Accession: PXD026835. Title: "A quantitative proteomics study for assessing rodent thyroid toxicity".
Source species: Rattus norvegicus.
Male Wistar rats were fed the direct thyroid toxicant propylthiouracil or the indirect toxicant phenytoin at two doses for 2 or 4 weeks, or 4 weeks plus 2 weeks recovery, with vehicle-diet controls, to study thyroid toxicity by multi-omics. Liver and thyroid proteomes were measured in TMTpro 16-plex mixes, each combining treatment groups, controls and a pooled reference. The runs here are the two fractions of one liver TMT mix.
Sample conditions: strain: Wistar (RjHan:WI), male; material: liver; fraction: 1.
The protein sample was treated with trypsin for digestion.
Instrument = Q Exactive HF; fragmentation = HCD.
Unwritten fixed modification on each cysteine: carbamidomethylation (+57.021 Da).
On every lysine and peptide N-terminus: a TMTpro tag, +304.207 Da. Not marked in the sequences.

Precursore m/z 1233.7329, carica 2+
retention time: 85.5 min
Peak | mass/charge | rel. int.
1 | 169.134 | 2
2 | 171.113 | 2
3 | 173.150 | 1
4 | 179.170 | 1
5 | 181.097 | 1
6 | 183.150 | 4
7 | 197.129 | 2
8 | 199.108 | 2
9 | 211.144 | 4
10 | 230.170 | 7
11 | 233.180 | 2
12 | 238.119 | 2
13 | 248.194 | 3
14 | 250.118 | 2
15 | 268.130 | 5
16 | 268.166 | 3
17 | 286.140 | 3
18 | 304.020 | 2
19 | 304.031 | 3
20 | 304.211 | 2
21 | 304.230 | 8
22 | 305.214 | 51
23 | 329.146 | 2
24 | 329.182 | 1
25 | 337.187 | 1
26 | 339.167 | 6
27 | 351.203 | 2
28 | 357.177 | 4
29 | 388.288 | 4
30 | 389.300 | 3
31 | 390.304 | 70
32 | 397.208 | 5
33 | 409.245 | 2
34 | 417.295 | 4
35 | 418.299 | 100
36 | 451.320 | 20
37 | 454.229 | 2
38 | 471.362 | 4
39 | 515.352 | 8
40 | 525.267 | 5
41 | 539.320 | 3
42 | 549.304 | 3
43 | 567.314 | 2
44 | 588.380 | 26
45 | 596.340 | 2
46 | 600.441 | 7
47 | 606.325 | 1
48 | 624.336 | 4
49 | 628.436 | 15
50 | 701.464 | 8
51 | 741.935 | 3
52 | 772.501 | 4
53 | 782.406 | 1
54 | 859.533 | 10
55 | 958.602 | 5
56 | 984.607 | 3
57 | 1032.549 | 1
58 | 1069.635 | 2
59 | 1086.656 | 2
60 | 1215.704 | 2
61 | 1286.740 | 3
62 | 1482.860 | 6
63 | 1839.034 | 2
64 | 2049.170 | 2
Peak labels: 451.320 is y(1) +K; 588.380 is y(2) +H; 701.464 is y(3) +L; 772.501 is y(4) +A; 859.533 is y(5) +S; 958.602 is y(6) +V; 1086.656 is y(7) +Q; 1215.704 is y(8) +E; 1286.740 is y(9) +A; 1482.860 is y(11) +PV; 741.935 is y(11)^2; 1839.034 is y(15); 2049.170 is y(17) +PL; 418.299 is b(1) +I; 515.352 is b(2) +P; 628.436 is b(3) +L; 984.607 is b(7); 1069.635 is y(7)-17; 390.304 is a(1); 600.441 is a(3); 169.134 is internal-PV-28; 171.113 is internal-VA; 181.097 is internal-PT-18; 183.150 is internal-PL-28; 197.129 is internal-PV; 199.108 is internal-PT; 211.144 is internal-PL; 268.130 is internal-PTS-18; 268.166 is internal-APV; 286.140 is internal-PTS; 329.146 is internal-AEQ; 339.167 is internal-EQV-18; 357.177 is internal-EQV; 397.208 is internal-PVAE; 409.245 is internal-PLPT; 454.229 is internal-PTSAP; 525.267 is internal-PVAEQ; 567.314 is internal-PLPTSA; 624.336 is internal-PVAEQV; 305.214 is intact tag
Best match: IPLPTSAPVAEQVSALHK (confident)
Modified residues: only the fixed ones; Elemental formula: C100[13C]14H190N24[15N]4O31; Monoisotopic mass: 2465.4503 Da; Precursor error: +0.4 ppm; Matched intensity: 86%; Cleavages seen: 13 of 17; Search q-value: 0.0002; Measured neutral mass: 2465.451 Da